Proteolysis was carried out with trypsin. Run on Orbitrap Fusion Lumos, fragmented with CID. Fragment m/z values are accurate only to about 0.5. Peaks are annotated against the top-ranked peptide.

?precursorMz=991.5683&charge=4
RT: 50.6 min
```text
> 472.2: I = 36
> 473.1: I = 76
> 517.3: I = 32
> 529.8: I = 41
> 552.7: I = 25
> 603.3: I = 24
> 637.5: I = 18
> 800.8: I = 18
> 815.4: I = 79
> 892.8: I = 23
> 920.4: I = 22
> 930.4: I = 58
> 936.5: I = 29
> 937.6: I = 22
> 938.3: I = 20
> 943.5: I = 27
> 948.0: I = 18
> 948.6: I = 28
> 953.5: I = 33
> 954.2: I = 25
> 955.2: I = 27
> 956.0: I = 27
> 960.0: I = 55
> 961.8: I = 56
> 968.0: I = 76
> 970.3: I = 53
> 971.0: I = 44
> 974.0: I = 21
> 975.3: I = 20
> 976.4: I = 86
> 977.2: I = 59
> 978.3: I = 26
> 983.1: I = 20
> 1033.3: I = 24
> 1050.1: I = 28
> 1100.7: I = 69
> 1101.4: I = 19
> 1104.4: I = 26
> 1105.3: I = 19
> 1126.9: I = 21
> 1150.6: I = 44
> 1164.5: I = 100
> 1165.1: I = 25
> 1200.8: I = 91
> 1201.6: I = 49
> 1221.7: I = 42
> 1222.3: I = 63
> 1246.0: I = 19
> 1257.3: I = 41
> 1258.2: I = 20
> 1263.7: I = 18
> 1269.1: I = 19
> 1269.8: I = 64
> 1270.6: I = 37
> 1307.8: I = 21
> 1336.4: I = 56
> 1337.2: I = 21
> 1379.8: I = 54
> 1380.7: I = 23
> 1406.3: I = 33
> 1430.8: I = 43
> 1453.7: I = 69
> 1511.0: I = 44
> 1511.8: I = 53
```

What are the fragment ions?
1164.5 [b28^3]; 1200.8 [y15^2]; 815.4 [b7]; 473.1 [y2]; 1453.7 [b25^2]; 1100.7 [y13^2]; 1336.4 [y18^2]; 1379.8 [y19^2]; 1511.0 [b26^2]; 1430.8 [y20^2]; 1257.3 [y16^2]; 936.5 [y10^2]; 943.5 [y4]; 1104.4 [b10]; 954.2 [y20^3]; 1033.3 [b9]; 920.4 [y19^3]; 1126.9 [b27^3]; 1307.8 [y17^2]; 1105.3 [b10 iso1]

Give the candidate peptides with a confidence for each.
[+229.1629]-APSAGSDFAATSGTLTVTNLLEK[+229.1629]VDDK[+229.1629]IPK[+229.1629], probability 99%